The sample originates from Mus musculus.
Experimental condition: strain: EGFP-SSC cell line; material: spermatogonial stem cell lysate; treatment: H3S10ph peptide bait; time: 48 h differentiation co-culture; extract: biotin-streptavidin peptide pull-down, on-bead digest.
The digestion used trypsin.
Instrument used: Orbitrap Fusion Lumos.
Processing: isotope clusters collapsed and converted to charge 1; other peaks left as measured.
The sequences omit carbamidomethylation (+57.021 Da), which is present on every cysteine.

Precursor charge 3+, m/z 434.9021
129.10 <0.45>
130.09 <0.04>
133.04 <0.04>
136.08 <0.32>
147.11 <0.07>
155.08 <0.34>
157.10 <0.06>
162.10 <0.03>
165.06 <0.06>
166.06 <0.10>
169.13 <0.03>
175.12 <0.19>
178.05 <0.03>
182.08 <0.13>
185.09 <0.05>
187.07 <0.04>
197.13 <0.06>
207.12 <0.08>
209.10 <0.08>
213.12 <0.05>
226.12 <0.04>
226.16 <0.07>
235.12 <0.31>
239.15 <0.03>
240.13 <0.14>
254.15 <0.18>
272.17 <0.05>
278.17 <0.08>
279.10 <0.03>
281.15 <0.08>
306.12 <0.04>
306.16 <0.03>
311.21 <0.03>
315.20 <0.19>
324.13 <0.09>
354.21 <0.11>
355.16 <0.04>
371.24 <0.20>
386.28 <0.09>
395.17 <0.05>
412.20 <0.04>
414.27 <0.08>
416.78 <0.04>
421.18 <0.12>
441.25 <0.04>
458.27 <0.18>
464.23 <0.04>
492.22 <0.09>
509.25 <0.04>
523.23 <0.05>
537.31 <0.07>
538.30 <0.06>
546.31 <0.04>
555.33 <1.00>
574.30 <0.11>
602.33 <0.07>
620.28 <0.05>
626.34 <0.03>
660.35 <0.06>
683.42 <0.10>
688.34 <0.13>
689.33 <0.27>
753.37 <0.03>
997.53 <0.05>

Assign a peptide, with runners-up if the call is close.
PHADAQKPSPVR
Match confidence: 0.99

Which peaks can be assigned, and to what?
175.12 (y1) | 207.12 (a2) | 235.12 (b2) | 278.17 (y5^2+) | 306.16 (b3) | 324.13 (int(HAD)) | 354.21 (y3-NH3) | 371.24 (y3) | 395.17 (int(HADA)) | 421.18 (b4) | 441.25 (y4-NH3) | 458.27 (y4) | 464.23 (a5) | 492.22 (b5) | 537.31 (y5-H2O) | 538.30 (y5-NH3) | 555.33 (y5) | 620.28 (b6) | 683.42 (y6)

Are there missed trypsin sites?
Count: 0.